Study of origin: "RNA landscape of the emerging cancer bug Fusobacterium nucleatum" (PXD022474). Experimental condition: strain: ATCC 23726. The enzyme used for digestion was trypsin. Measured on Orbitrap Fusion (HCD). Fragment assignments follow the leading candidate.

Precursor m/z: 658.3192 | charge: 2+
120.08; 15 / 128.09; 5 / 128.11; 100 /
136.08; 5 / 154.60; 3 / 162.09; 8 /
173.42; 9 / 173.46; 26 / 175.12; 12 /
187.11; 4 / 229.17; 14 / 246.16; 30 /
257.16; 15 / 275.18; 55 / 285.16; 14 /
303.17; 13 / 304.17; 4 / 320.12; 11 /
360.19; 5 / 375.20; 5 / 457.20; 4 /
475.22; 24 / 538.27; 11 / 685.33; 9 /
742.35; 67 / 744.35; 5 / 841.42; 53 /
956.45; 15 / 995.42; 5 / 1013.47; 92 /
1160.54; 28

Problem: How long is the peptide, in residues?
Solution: Peptide length = 11 residues.

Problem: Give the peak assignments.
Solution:
a1	128.11
y9	1013.47
y6	742.35
a2	275.18
y7	841.42
y2	246.16
y10	1160.54
b4	475.22
y8	956.45
immonium F	120.08
b2-H2O	285.16
b2	303.17
y1	175.12
int FGD	320.12
y4	538.27
y5	685.33
b3	360.19
immonium Y	136.08
y3	375.20
int VGF	304.17

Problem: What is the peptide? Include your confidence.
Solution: [Acetyl]-LFGDVGFYEAR (confidence 0.85); none of these (confidence 0.15)

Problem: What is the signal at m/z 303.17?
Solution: The signal at m/z 303.17 is annotated b2: the first 2 residues (LF), charge 1+.